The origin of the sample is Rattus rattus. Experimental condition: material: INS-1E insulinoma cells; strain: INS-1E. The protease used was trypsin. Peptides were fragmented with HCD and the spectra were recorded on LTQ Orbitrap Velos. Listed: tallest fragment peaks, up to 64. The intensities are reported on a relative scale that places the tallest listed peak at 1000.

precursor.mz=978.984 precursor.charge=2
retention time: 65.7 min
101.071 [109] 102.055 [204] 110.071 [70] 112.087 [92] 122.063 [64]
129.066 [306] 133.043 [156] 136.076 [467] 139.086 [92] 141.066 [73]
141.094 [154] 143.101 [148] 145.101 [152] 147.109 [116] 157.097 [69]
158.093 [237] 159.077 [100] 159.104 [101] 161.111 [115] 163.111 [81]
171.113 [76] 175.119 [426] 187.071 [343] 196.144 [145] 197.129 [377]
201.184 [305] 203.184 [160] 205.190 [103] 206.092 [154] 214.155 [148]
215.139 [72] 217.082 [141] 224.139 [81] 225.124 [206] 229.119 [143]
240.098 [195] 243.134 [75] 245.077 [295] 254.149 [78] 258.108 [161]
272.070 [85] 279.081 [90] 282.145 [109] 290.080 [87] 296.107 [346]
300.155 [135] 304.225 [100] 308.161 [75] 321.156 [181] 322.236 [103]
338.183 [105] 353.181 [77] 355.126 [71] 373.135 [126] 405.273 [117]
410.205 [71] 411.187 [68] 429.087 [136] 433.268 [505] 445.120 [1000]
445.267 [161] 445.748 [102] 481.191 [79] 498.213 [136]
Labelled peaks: 101.071 (Q immonium) | 102.055 (E immonium) | 112.087 (R-NH3 immonium) | 133.043 (C(cam) immonium) | 136.076 (Y immonium) | 158.093 (y1-NH3) | 175.119 (y1) | 282.145 (int. IGE-H2O) | 300.155 (int. IGE) | 321.156 (y2-NH3) | 338.183 (y2) | 355.126 (int. DEQ-H2O) | 373.135 (int. DEQ) | 405.273 (a1) | 433.268 (b1) | 481.191 (y3-NH3) | 498.213 (y3)
Best candidate: [+304.2054]-QIGEIDEQIEC[+57.0215]YR [90%]
Modifications: an iTRAQ 8-plex tag on the N-terminus and carbamidomethylation on C11; Formula: C76[13C]7H133N22[15N]O29S; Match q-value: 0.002; Protein: Zinc finger protein 830 (Znf830, Q3MHS2); Order not shown by the fragments: I2-E10